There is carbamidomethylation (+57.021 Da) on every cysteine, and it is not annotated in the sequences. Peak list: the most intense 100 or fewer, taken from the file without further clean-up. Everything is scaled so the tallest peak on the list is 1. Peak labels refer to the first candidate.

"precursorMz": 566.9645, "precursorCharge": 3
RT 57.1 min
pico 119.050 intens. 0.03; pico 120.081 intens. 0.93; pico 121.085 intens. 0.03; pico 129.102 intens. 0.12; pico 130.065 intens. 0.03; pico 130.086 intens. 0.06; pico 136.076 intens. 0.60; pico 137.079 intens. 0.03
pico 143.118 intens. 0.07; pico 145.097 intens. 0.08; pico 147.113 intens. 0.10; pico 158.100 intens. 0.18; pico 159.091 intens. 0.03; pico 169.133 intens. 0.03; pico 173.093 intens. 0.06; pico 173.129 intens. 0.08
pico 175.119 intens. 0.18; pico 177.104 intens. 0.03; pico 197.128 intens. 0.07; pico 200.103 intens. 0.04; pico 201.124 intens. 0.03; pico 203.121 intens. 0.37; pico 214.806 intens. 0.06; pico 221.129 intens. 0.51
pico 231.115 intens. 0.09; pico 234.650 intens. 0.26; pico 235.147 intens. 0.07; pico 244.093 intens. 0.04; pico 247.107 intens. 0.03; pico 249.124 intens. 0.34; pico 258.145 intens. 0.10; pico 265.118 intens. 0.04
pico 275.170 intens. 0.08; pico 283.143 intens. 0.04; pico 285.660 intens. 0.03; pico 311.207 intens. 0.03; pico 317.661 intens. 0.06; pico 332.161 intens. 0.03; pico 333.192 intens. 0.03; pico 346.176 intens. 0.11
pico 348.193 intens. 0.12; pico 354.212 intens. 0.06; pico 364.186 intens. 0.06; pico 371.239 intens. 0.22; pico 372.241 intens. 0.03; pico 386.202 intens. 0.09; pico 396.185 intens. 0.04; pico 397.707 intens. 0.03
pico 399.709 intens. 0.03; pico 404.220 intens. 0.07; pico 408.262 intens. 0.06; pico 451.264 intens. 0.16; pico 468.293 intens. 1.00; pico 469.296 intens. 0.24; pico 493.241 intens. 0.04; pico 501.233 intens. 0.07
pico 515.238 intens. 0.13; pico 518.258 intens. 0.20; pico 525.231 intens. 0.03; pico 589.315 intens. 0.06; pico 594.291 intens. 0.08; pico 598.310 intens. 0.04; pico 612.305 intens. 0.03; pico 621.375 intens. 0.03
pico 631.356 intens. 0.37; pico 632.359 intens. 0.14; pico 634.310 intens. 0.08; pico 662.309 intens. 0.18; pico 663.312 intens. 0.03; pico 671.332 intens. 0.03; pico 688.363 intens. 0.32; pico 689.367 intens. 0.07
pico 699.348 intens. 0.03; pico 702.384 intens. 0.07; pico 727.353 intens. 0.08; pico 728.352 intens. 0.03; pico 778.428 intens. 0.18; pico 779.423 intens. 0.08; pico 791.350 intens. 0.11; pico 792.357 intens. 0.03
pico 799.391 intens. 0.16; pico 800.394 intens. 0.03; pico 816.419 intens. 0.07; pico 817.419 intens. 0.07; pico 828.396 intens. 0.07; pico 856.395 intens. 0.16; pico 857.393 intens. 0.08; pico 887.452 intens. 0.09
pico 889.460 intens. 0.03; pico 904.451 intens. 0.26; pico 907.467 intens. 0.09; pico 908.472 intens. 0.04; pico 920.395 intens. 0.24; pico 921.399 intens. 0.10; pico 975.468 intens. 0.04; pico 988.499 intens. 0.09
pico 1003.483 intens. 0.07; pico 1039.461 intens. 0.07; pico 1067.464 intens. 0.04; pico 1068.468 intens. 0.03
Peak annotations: y1 +K 147.11 | y2 +Q 275.17 | y3 +E 404.22 | y4 +N 518.26 | y6 +GI 688.36 | y7 +Q 816.42 | y8 +A 887.45 | y9 +T 988.50 | b2 +TF 249.12 | b3 +V 348.19 | b5 +YT 612.31 | y1-H2O 129.10 | y1-NH3 130.09 | y2-NH3 258.15 | y3-H2O 386.20 | y4-NH3 501.23 | y6-NH3 671.33 | y7-NH3 799.39 | y7-H2O++ 399.71 | b2-H2O 231.12 | b4-H2O 493.24 | b5-H2O 594.29 | a2 221.13 | VYT-H2O internal 346.18 | VYT internal 364.19 | imm. F 120.08 | imm. Y 136.08 | imm. F isotope 121.09 | imm. Y isotope 137.08 | y6 isotope 689.37 | y7-NH3 isotope 800.39 | y7 isotope 817.42
Sequences that fit:
  TFVYTVTAQGINEQK (prob. 90%)
Mods: none
Molecular formula: C76H119N19O25
Calculated monoisotopic mass: 1697.8625 Da
Error: +5.4 ppm
Intensity explained: 41%
Bond coverage: 11 of 14
From protein: Peptidase metallopeptidase domain-containing protein (DPMN_064345, A0A9D4CDF6)
Residues: 340-354
Probably mixed in: M(+15.99)RGPGFEEFYPPVR/3 at m/z 566.61, with y1 175.12 | y3 371.24 | y4 468.29 | b5 515.24 | y5 631.36 | b6 662.31 | y6 778.43 | b7 791.35 | y7 907.47 | b8 920.40 | b9 1067.46

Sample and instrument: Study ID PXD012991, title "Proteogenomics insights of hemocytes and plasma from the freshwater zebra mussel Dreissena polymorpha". Organism of origin: Dreissena polymorpha. Digest: trypsin. MS/MS acquired on Q Exactive.